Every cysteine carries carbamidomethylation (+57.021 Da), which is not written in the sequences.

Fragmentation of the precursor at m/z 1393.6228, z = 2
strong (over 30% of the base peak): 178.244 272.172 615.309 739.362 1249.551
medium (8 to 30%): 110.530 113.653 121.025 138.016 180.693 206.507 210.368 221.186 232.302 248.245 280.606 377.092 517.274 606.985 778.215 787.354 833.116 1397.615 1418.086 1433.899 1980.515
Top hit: QVTIENASTADEMFSMLMGDDVEPR
Match confidence: about even, 60%
Marked peaks:
ion	m/z
y2+	272.17
y11+	1249.55
b7-NH3+	739.36
y5+	615.31
y7+	787.35

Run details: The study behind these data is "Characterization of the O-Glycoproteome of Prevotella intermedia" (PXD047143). The sample originates from Prevotella intermedia ATCC 25611 = DSM 20706. Sample conditions: strain: ATCC 25611. The protein sample was treated with trypsin for digestion. Data acquired on Orbitrap Fusion Lumos.